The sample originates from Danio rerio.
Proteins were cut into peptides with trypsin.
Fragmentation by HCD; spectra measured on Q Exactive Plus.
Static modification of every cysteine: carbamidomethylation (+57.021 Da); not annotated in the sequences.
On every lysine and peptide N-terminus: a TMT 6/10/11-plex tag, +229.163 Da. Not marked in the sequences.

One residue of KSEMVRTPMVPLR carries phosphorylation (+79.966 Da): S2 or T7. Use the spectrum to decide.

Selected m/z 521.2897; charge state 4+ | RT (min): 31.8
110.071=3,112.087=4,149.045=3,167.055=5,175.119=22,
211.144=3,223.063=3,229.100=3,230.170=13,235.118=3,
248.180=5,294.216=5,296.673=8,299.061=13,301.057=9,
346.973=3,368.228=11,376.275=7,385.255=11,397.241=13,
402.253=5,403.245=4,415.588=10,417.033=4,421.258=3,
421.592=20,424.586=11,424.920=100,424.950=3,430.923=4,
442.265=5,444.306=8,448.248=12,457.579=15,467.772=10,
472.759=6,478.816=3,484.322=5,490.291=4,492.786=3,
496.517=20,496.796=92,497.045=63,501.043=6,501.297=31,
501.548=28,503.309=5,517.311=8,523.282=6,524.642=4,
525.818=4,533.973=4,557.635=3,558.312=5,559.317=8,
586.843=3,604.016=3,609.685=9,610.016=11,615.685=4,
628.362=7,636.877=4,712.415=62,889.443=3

It is on T7, making the peptide KSEMVRT[Phospho]PMVPLR. The observation of b6+++ at 397.241, b4++ at 467.772 and b5++ at 517.311 is consistent with T7 and inconsistent with S2.

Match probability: 0.99
Annotated peaks: 496.796 = p-H3PO4++++; 497.045 = p-H3PO4++++ isotope; 712.415 = y6; 175.119 = y1; 457.579 = b7+++; 230.170 = cleaved tag; 397.241 = b6+++; 385.255 = y3; 368.228 = y3-NH3; 467.772 = b4++; 517.311 = b5++; 402.253 = b3++; 294.216 = b1++; 484.322 = y4; 525.818 = y9-H3PO4++; 112.087 = imm R-NH3; 636.877 = b7-H3PO4++; 586.843 = b6-NH3++